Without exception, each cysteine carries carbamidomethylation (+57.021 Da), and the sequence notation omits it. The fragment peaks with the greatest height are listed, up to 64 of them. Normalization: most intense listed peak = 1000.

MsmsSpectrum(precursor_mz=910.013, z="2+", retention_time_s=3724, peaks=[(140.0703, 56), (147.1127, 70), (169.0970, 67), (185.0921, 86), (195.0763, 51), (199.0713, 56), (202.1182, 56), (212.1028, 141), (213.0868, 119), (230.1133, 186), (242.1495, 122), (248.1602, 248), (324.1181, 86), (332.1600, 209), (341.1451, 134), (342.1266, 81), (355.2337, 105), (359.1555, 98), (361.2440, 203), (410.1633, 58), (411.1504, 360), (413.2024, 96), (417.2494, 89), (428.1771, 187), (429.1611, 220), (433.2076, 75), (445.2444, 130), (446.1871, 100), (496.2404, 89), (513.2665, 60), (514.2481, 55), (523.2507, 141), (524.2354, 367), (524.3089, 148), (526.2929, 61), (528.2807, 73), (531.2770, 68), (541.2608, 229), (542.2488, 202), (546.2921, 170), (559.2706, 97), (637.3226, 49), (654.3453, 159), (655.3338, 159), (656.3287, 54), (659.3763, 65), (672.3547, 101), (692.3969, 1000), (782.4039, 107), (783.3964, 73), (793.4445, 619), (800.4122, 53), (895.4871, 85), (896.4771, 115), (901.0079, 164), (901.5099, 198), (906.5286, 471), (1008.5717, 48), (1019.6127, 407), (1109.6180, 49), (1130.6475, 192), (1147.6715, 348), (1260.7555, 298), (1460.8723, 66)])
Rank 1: QTESLLQLLTPAYITK, 0.99
Modifications: none
Formula: C83H139N19O26
Theoretical neutral mass: 1818.0139 Da
Cleavages seen: 13 of 15
From protein: Sentrin-specific protease 8 (SENP8, Q96LD8)
Location: 182-197
Organism: Homo sapiens
Neutral mass: 1818.011 Da
Matched peaks:
147.1127,y1
248.1602,y2
361.2440,y3
524.3089,y4
692.3969,y6
793.4445,y7
906.5286,y8
1019.6127,y9
1147.6715,y10
1260.7555,y11
1460.8723,y13
230.1133,b2
359.1555,b3
446.1871,b4
559.2706,b5
672.3547,b6
800.4122,b7
1130.6475,y10-NH3
212.1028,b2-H2O
213.0868,b2-NH3
341.1451,b3-H2O
342.1266,b3-NH3
428.1771,b4-H2O
429.1611,b4-NH3
541.2608,b5-H2O
542.2488,b5-NH3
654.3453,b6-H2O
655.3338,b6-NH3
782.4039,b7-H2O
895.4871,b8-H2O
896.4771,b8-NH3
1008.5717,b9-H2O
1109.6180,b10-H2O
202.1182,a2
531.2770,a5
901.0079,p-H2O 2+
169.0970,PA internal
242.1495,LQ internal
332.1600,PAY internal
355.2337,LLQ internal
433.2076,TPAY internal
445.2444,PAYI internal
546.2921,PAYIT internal
901.5099,p-H2O 2+ isotope

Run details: The sample comes from Homo sapiens. Fragmentation was carried out by HCD.